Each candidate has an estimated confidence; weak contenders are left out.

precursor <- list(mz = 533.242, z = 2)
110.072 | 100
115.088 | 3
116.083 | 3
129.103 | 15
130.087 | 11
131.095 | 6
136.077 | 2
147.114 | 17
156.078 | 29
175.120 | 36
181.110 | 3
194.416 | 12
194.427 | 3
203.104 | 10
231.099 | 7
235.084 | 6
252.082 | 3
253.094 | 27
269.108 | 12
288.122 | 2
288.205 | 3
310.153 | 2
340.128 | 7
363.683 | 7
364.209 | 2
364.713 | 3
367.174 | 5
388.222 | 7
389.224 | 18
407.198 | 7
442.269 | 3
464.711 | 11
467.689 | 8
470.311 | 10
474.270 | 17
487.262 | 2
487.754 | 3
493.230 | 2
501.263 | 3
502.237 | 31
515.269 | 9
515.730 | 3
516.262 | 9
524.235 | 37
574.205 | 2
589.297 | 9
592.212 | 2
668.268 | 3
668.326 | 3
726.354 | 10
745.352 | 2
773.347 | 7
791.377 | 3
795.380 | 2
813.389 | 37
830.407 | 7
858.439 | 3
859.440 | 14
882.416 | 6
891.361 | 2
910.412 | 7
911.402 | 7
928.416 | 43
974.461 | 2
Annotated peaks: y1 = 175.120, y4 = 474.270, y5 = 589.297, y6 = 726.354, y6^2 = 363.683, y7 = 813.389, y7^2 = 407.198, y8 = 928.416, y8^2 = 464.711, b2 = 253.094, b3 = 340.128, b5 = 592.212, b8 = 891.361, y7-H2O = 795.380, y8-H2O = 910.412, b2-H2O = 235.084, b5-H2O = 574.205, parent-H2O^2 = 524.235, H immonium = 110.072
ID: HN[+0.9840]SHDALDR - almost certain
Formula: C42H64N16O17
Monoisotopic mass: 1064.4635 Da
Share of listed intensity explained: 54%
From protein: Sciellin (SCEL, O95171)
Protein's organism: Homo sapiens
Order taken from the database: A6-D8

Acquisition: Taxonomy: Homo sapiens. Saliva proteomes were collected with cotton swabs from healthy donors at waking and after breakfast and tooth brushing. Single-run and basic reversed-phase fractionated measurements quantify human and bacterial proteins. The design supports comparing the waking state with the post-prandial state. Peptides were produced with trypsin as the protease. Ions fragmented via HCD.